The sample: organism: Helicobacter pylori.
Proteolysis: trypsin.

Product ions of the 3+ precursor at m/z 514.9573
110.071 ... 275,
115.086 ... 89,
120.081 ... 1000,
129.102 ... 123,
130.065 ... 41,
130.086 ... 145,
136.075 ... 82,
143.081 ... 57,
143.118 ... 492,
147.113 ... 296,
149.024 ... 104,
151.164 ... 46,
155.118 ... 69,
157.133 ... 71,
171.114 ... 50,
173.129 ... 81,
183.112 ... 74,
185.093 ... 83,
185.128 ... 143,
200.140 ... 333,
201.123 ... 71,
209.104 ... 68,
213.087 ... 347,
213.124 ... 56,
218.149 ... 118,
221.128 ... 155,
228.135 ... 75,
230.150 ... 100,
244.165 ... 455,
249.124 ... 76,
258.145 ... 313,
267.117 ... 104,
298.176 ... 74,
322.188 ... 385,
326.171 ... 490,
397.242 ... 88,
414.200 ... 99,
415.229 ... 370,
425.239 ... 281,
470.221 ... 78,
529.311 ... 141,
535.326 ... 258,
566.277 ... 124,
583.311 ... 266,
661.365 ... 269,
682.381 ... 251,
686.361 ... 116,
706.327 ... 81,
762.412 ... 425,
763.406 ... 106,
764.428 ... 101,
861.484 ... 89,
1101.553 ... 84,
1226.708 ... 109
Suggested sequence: [Carbamidomethyl]-LSPDLVVTFVGNPK (confidence 0.50); or LSPD[Carbamidomethyl]LVVTFVGNPK (confidence 0.15)
These differ only in where the modification sits.
Precursor neutral mass: 1541.850 Da
Matched peaks, taking the likeliest candidate: 147.113: y1+ +K; 244.165: y2+ +P; 415.229: y4+ +GN; 661.365: y6+ +FV; 762.412: y7+ +T; 861.484: y8+ +V; 171.114: b1+ +[Carbamidomethyl]-L; 258.145: b2+ +S; 470.221: b4+ +PD; 583.311: b5+ +L; 682.381: b6+ +V; 129.102: y1-H2O+; 130.086: y1-NH3+; 143.118: a1+; 230.150: a2+; 173.129: int(VT-CO); 183.112: int(VT-H2O); 185.093: int(SP); 201.123: int(VT); 213.087: int(PD); 221.128: int(TF-CO); 249.124: int(TF); 326.171: int(PDL); 425.239: int(PDLV); 120.081: imm F; 763.406: y7+ isotope